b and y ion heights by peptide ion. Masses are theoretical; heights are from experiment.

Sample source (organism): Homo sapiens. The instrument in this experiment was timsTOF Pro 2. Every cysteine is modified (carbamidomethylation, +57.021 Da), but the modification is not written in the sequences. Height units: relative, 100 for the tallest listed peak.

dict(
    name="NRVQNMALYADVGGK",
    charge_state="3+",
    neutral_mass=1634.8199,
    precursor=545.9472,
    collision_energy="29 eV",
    mz_values=[261.156, 306.664, 360.224, 370.220, 464.245, 475.251, 498.278, 546.288, 612.321, 709.352, 743.362, 745.364, 814.399, 822.436, 893.473, 927.483],
    intensity_values=[30, 36, 29, 16, 43, 65, 29, 78, 100, 97, 61, 11, 44, 36, 23, 43],
    assignment=["y3", "b5 2+", "y4", "b3", "b8 2+", "y5", "b4", "y6", "b5", "y7", "b6", "b14 2+", "b7", "y8", "y9", "b8"]
)

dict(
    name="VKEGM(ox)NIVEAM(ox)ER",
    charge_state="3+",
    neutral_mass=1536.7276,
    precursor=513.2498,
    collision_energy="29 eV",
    mz_values=[304.162, 561.270, 651.277, 675.313, 750.345, 788.397],
    intensity_values=[52, 52, 100, 24, 54, 80],
    assignment=["y2", "b5", "y5", "b6", "y6", "b7"]
)

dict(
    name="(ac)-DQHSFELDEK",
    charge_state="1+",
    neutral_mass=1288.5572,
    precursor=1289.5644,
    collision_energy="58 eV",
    mz_values=[276.155, 391.182, 504.266, 633.309, 657.263, 786.305, 899.389, 1014.416, 1143.459],
    intensity_values=[45, 43, 100, 40, 40, 34, 78, 100, 91],
    assignment=["y2", "y3", "y4", "y5", "b5", "b6", "b7", "b8", "b9"]
)

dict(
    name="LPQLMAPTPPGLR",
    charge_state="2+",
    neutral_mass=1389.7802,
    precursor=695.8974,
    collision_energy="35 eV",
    mz_values=[339.203, 442.277, 452.287, 539.330, 583.327, 654.364, 737.430, 808.468, 939.508, 1052.592, 1180.651],
    intensity_values=[82, 66, 28, 79, 76, 63, 100, 68, 99, 62, 39],
    assignment=["b3", "y4", "b4", "y5", "b5", "b6", "y7", "y8", "y9", "y10", "y11"]
)

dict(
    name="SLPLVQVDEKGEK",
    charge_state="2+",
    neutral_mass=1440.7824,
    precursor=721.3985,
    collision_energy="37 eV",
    mz_values=[201.123, 298.176, 333.177, 411.260, 461.272, 510.329, 590.314, 638.387, 705.341, 804.410, 932.468, 1031.537, 1144.621, 1241.674, 1295.684],
    intensity_values=[38, 31, 16, 29, 31, 7, 32, 26, 41, 100, 27, 63, 29, 35, 7],
    assignment=["b2", "b3", "y3", "b4", "y4", "b5", "y5", "b6", "y6", "y7", "y8", "y9", "y10", "y11", "b12"]
)

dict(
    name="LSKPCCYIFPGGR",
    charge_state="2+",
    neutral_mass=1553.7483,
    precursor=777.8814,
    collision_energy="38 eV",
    mz_values=[386.215, 426.271, 533.283, 586.302, 646.367, 809.430, 909.396, 969.461, 1022.480, 1129.492, 1169.548, 1226.545],
    intensity_values=[100, 22, 60, 11, 81, 37, 44, 22, 44, 27, 12, 57],
    assignment=["y4", "b4", "y5", "b5", "y6", "y7", "b7", "y8", "b8", "y9", "b9", "y10"]
)

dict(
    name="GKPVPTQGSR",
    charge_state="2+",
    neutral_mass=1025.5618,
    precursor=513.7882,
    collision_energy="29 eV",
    mz_values=[186.124, 319.172, 447.231, 548.279, 645.331, 744.400, 841.453],
    intensity_values=[37, 35, 36, 22, 100, 20, 26],
    assignment=["b2", "y3", "y4", "y5", "y6", "y7", "y8"]
)